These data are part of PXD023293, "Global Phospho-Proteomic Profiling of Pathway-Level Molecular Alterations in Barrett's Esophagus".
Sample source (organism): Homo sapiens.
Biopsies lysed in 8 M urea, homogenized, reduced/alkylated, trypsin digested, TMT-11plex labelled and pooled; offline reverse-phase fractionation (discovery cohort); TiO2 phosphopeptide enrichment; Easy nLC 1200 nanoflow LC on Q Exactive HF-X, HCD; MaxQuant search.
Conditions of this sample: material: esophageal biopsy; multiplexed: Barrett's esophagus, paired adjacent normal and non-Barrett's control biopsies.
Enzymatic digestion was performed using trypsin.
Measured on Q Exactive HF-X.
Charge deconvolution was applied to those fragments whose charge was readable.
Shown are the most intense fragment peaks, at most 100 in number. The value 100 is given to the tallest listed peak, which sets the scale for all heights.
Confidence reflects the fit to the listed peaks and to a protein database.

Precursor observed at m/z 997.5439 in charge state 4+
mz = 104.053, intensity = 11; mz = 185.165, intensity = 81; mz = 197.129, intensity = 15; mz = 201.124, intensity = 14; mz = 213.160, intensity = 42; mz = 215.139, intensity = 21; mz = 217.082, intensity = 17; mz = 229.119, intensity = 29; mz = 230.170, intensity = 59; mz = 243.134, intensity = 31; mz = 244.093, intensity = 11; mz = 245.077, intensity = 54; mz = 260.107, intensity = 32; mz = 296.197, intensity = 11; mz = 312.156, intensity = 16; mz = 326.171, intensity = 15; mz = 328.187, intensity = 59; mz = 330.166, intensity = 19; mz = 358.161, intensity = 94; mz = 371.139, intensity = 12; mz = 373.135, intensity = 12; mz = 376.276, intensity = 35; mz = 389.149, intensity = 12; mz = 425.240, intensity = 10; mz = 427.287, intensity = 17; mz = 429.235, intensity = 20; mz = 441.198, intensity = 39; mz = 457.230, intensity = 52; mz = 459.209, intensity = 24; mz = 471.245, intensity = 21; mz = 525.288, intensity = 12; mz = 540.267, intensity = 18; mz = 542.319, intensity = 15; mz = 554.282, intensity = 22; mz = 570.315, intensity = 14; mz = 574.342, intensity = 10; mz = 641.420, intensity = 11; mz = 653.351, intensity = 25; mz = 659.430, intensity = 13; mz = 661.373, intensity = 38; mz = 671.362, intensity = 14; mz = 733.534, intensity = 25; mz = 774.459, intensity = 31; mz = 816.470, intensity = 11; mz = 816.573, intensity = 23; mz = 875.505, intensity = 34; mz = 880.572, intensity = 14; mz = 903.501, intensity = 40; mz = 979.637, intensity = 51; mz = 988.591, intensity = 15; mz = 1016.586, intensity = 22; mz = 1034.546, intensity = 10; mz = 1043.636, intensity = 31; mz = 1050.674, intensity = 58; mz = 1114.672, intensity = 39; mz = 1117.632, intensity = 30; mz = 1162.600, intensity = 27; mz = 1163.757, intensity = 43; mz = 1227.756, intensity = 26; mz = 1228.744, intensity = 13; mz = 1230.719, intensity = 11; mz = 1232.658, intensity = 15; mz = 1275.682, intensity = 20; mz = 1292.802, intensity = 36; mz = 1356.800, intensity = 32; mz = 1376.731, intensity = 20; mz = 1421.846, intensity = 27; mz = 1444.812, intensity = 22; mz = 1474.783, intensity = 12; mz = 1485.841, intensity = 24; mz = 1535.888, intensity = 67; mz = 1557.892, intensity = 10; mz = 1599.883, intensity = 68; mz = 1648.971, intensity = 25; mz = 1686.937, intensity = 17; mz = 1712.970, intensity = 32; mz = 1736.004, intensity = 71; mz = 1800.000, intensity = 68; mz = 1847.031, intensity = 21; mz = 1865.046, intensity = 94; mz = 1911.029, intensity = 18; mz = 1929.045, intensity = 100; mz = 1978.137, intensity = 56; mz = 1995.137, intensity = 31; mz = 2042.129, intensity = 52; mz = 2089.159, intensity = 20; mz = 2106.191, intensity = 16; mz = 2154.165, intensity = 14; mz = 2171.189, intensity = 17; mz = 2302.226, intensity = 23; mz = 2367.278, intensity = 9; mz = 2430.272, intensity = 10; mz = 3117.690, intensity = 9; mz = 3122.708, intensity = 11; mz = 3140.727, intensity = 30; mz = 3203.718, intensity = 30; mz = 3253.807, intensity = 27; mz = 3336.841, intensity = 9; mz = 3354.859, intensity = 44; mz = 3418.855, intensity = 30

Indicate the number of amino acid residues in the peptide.
Peptide length = 28 residues.

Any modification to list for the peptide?
Yes, the following: a TMT 6/10/11-plex tag on K9, oxidation on M26, a TMT 6/10/11-plex tag on K27 and a TMT 6/10/11-plex tag on K28.

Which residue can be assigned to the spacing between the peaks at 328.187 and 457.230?
A residue mass of 129.043, that of glutamate (E), matches the observed gap of 129.043.

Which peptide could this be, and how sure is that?
VLDELTLSK[TMT6plex]TDLEMQIESLNEELAYM[Oxidation]K[TMT6plex]K[TMT6plex] 99%

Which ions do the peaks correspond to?
y1: 376.276
y2: 733.534
y3: 880.572
y4: 1043.636
y5: 1114.672
y6: 1227.756
y7: 1356.800
y8: 1485.841
y9: 1599.883
y10: 1712.970
y11: 1800.000
y12: 1929.045
y13: 2042.129
y16: 2430.272
y21: 3203.718
b2: 213.160
b3: 328.187
b4: 457.230
b5: 570.315
b6: 671.362
b9: 1228.744
b11: 1444.812
b12: 1557.892
b13: 1686.937
y3-CH4SO: 816.573
y4-CH4SO: 979.637
y5-CH4SO: 1050.674
y6-CH4SO: 1163.757
y7-CH4SO: 1292.802
y8-CH4SO: 1421.846
y9-CH4SO: 1535.888
y10-CH4SO: 1648.971
y11-CH4SO: 1736.004
y12-CH4SO: 1865.046
y12-H2O: 1911.029
y13-CH4SO: 1978.137
y14-CH4SO: 2106.191
b6-H2O: 653.351
a2: 185.165
a4: 429.235
a5: 542.319
internal TDL-H2O: 312.156
internal TDL: 330.166
internal LDE: 358.161
internal EMQ-H2O: 371.139
internal NEE: 373.135
internal EMQ: 389.149
internal DELT: 459.209
internal LDEL: 471.245
internal K[TMT6plex]TD: 574.342
internal TLSK[TMT6plex]: 659.430
internal SK[TMT6plex]TD: 661.373
imm(M): 104.053
tag ion: 230.170